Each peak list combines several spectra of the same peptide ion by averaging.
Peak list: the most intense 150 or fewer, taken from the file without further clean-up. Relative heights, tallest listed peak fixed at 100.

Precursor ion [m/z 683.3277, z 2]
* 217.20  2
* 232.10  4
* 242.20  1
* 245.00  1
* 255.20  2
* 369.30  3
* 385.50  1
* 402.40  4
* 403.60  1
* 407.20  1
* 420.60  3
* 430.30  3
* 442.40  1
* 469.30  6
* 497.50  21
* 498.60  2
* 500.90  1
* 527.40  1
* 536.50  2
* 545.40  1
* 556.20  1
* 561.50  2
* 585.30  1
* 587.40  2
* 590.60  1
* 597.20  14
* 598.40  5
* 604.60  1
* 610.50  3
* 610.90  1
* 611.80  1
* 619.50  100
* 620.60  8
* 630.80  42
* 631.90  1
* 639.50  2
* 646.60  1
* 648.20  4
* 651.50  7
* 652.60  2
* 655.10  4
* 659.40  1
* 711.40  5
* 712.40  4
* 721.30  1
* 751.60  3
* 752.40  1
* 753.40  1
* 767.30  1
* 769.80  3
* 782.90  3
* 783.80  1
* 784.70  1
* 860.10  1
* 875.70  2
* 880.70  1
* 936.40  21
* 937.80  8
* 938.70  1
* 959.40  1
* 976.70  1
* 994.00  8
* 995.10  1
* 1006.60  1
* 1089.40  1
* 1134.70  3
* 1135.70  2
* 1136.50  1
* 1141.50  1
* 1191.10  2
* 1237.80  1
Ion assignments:
232.10  y_2 +GR
369.30  y_3 +H
597.20  y_5 +PM
711.40  y_6 +N
420.60  y_8^2 +GA
936.40  y_9 +P
497.50  y_10^2 +G
619.50  y_12^2 +PF
430.30  b_5
1134.70  b_12
751.60  b_9-H2O
402.40  a_5
1135.70  b_12 13C
Best hit: GAPFGPGANPMHGR - 99%
Modified residues: none; Elemental formula: C59H88N20O16S; Monoisotopic mass: 1364.6408 Da; Explained intensity: 54%; Backbone bonds with an ion: 8 of 13; From protein: Formate acetyltransferase 1 (pflB, P09373); Taxon: Escherichia coli

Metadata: This one is from Escherichia coli. Frag. method: CID. Fragment m/z values are accurate only to about 0.5.